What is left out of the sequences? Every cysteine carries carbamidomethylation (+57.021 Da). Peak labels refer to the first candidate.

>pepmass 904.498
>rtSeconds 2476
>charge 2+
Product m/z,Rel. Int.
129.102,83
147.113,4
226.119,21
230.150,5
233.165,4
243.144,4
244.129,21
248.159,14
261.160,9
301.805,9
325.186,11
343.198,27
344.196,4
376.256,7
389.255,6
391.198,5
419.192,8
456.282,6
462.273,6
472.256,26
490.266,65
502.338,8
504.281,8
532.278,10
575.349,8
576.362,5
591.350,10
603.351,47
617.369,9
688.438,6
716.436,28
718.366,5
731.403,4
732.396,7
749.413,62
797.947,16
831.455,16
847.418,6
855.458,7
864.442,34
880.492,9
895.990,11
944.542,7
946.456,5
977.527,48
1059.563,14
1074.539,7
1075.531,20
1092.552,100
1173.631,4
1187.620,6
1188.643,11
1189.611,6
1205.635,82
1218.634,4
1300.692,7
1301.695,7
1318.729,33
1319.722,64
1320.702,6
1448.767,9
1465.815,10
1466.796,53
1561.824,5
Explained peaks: {"147.113": "y1 +K", "248.159": "y2 +T", "376.256": "y3 +K", "591.350": "y5 +TN", "749.413": "y7 +GT", "864.442": "y8 +D", "977.527": "y9 +L", "1092.552": "y10 +D", "1205.635": "y11 +I", "1318.729": "y12 +L", "343.198": "b3 +VDK", "490.266": "b4 +F", "603.351": "b5 +L", "716.436": "b6 +I", "831.455": "b7 +D", "944.542": "b8 +L", "1059.563": "b9 +D", "129.102": "y1-18", "230.150": "y2-18", "731.403": "y7-18", "732.396": "y7-17", "847.418": "y8-17", "1074.539": "y10-18", "1075.531": "y10-17", "1187.620": "y11-18", "1301.695": "y12-17", "1448.767": "y13-17", "325.186": "b3-18", "472.256": "b4-18", "1300.692": "b12-18", "462.273": "a4", "688.438": "a6", "895.990": "precursor-17^2", "233.165": "internal-FL-28", "243.144": "internal-NK", "244.129": "internal-DK", "261.160": "internal-FL", "344.196": "internal-TNK", "389.255": "internal-KFL", "391.198": "internal-DKF", "502.338": "internal-KFLI", "504.281": "internal-DKFL"}
Matches:
#1 VDKFLIDLDGTTNKTK: almost certain
Modifications: none
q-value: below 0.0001
From protein: Enolase (SMACR_00379, A0A8S8ZQ61)
Position in protein: 90-105
Species: Sordaria macrospora
Precursor neutral mass: 1806.981 Da
Order not shown by the fragments: V1-K3, G10-T11, T12-N13

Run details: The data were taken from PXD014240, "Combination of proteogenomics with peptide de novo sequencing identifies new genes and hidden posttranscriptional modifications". Sample from Sordaria macrospora. Experimental condition: strain: R19027 (wild type); genotype: wild type; genome: PRJNA391581; material: mycelium; time: 7 days; medium: BMM liquid medium; method: trypsin digestion, pH 8. Protein digestion was performed with trypsin.